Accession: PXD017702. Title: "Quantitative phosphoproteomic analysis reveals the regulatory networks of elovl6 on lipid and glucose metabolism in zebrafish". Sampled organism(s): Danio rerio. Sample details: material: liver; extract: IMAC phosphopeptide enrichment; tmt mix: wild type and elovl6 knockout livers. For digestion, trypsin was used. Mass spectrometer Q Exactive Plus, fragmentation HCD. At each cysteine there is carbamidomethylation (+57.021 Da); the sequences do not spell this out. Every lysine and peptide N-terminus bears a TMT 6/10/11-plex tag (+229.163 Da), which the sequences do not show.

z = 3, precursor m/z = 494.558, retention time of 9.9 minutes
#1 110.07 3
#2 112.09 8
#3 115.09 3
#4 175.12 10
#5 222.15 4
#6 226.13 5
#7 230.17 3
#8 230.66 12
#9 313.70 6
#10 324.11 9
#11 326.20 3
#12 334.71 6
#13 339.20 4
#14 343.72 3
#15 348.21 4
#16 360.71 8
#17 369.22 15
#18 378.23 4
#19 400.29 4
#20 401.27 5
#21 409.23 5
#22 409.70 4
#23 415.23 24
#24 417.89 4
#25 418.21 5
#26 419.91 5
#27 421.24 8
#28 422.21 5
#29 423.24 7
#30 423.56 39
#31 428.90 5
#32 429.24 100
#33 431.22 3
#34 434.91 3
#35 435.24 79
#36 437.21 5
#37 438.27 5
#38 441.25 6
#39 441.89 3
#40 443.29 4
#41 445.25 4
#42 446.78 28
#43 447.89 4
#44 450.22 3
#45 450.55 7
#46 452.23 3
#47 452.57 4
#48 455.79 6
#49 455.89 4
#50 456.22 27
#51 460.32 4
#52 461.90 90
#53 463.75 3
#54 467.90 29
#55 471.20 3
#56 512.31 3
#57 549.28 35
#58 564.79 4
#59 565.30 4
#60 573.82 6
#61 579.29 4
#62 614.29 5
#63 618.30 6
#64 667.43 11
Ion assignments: y1 (175.12) | y4 (452.23) | y5 (549.28) | b2 (443.29) | b2++ (222.15) | y6-H3PO4 (618.30) | y8-H3PO4++ (471.20) | b3-H3PO4 (512.31) | b4-H3PO4++ (334.71) | b5-H3PO4++ (418.21) | precursor-H3PO4+++ (461.90) | immonium R-NH3 (112.09) | whole tag (230.17)
Call: GRS(+79.97)RS(+79.97)PGYGR 0.99
Modifications: phosphorylation on S3 and phosphorylation on S5
Calculated mass: 1480.6540 Da
Explained intensity: 25%
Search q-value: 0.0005
Taxon: Danio rerio
Measured neutral mass: 1480.652 Da
Order not fixed by the main ion series: G1-R2, S3-S5, G7-G9